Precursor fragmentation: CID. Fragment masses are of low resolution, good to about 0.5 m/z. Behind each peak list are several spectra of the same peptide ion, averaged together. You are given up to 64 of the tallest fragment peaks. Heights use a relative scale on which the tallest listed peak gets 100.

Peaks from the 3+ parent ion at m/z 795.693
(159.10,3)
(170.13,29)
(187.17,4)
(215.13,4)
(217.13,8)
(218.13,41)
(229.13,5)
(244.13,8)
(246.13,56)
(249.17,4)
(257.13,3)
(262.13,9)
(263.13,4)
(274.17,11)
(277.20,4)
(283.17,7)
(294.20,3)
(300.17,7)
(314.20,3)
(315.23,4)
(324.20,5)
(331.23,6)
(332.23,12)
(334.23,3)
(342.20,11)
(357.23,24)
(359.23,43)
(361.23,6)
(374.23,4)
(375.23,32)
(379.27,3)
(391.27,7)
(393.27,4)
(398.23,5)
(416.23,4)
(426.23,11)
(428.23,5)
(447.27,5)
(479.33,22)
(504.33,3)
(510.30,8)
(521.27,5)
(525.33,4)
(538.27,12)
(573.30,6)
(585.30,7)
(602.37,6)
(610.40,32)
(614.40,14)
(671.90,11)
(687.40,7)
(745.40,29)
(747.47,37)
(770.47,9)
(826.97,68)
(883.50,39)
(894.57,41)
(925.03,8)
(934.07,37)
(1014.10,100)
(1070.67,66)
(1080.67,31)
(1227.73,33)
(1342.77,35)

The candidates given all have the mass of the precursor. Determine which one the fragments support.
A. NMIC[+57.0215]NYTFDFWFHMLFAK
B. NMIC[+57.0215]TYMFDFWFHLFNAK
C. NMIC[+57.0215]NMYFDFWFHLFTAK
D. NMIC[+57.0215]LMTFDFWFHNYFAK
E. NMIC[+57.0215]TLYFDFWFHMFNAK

Best fit: E

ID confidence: very strong
Labelled peaks: {"332.23": "y3+", "479.33": "y4+", "610.40": "y5+", "747.47": "y6+", "374.23": "y6++", "894.57": "y7+", "1080.67": "y8+", "1227.73": "y9+", "614.40": "y9++", "1342.77": "y10+", "671.90": "y10++", "745.40": "y11++", "826.97": "y12++", "883.50": "y13++", "934.07": "y14++", "1014.10": "y15++", "1070.67": "y16++", "246.13": "b2+", "359.23": "b3+", "314.20": "y3-H2O+", "315.23": "y3-NH3+", "925.03": "y14-H2O++", "229.13": "b2-NH3+", "342.20": "b3-NH3+", "602.37": "b5-H2O+", "331.23": "a3+", "218.13": "y2+ or a2+", "159.10": "imm W"}